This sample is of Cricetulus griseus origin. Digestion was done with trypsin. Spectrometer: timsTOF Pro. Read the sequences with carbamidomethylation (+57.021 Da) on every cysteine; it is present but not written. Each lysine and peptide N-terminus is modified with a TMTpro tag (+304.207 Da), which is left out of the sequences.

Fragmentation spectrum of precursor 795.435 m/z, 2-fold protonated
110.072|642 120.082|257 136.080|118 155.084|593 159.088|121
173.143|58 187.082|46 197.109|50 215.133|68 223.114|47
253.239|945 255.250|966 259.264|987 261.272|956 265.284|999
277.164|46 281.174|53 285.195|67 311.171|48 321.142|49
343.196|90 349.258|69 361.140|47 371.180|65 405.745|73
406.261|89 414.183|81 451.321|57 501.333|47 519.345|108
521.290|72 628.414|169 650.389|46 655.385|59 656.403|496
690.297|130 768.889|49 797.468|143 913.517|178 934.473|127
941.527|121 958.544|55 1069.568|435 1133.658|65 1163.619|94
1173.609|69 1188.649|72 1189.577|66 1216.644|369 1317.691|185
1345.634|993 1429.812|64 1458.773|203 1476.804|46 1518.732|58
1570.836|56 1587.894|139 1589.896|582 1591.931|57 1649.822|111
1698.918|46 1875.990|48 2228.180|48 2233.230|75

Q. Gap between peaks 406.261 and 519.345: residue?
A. Measured gap 113.084 versus residue mass 113.084: a match to leucine or isoleucine (L/I).

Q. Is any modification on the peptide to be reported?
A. Modifications to report: none.

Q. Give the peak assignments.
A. 521.290 -> y4 | 934.473 -> y8 | 406.261 -> b1 | 519.345 -> b2 | 656.403 -> b3 | 405.745 -> b5(2+) | 941.527 -> b6 | 1069.568 -> b7 | 1216.644 -> b8 | 1458.773 -> b10 | 501.333 -> b2-18 | 628.414 -> a3 | 913.517 -> a6 | 1188.649 -> a8 | 414.183 -> internal PGMQ | 110.072 -> H immonium | 120.082 -> F immonium

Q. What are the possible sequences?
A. TLHPGMQFEII - very strong